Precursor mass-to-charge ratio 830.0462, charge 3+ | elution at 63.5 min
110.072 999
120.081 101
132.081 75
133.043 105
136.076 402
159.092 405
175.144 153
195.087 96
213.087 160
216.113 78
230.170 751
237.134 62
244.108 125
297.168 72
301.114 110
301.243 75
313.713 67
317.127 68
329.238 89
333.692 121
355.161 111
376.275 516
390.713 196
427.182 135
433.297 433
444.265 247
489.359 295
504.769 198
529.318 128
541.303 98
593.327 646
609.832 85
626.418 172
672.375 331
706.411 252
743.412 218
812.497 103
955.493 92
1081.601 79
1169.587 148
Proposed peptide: QGDVTC[+57.0215]VC[+57.0215]GVGWAGDGYIC[+57.0215]GK[+229.1629] (prob. 90%)
Modified residues: carbamidomethylation on C6, carbamidomethylation on C8, carbamidomethylation on C19 and a TMT 6/10/11-plex tag on K21
Elemental formula: C102[13C]4H163N28[15N]O34S3
Calculated monoisotopic mass: 2487.1184 Da
Precursor error: -0.7 ppm
Explained intensity: 45%
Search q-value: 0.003
Organism: Homo sapiens
Precursor neutral mass: 2487.117 Da
Peak labels: y1 at 376.275 | y2 at 433.297 | y3 at 593.327 | y3^2 at 297.168 | y4 at 706.411 | y9 at 1169.587 | b3 at 301.114 | internal VC[+57.0215]G at 317.127 | immonium C(cam) at 133.043 | immonium Y at 136.076 | immonium W at 159.092 | intact tag at 230.170

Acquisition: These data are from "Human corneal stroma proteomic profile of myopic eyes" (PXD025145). Sample from Homo sapiens. Digestion protease: trypsin. Fragmentation: HCD; instrument: Q Exactive.